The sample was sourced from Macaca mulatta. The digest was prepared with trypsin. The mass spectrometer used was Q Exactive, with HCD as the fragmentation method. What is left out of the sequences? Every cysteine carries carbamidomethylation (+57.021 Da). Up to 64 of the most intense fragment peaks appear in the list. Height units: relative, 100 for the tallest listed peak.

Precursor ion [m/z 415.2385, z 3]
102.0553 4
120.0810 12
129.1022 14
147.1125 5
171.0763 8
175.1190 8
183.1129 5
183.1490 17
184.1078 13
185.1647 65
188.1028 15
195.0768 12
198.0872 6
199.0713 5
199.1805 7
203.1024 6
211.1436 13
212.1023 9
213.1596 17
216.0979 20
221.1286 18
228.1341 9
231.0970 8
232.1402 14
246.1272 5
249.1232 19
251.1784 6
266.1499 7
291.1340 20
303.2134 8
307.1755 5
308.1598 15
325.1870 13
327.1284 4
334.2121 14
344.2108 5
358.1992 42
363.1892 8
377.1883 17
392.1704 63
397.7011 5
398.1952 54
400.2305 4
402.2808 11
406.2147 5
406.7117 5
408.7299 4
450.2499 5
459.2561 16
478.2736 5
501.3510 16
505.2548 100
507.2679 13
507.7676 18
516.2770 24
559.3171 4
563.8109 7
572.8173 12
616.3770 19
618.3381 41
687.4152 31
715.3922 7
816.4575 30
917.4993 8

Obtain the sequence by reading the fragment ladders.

In neutral form, the 3+ precursor at m/z 415.2385 has a mass of 1242.694 Da.

y series (read from the C-terminus; start 19.018, water plus a proton):
y1 147.1125: +128.0947 = K
y2 303.2134: +156.1009 = R
y3 402.2808: +99.0674 = V
y4 501.3510: +99.0702 = V
y5 616.3770: +115.0260 = D
y6 687.4152: +71.0382 = A
y7 816.4575: +129.0423 = E
y8 917.4993: +101.0418 = T
Step from the final y ion to the whole peptide (MH+): 326.20 = unidentified residues

From these steps alone: [326.20]TEADVVRK.

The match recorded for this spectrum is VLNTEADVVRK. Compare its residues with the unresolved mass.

326.20 Da is VLN, whose residues add up to 326.195.
The peptide's calculated mass is 1242.693 Da.

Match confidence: very high
Assignments:
ion	m/z
y(1)+	147.11
y(2)+	303.21
y(3)+	402.28
y(4)+	501.35
y(4)++	251.18
y(5)+	616.38
y(6)+	687.42
y(6)++	344.21
y(7)+	816.46
y(7)++	408.73
y(8)+	917.50
y(8)++	459.26
y(9)++	516.28
y(10)++	572.82
b(2)+	213.16
y(1)-H2O+	129.10
y(8)-H2O++	450.25
y(9)-H2O++	507.27
y(9)-NH3++	507.77
y(10)-H2O++	563.81
a(2)+	185.16
Imm-E	102.06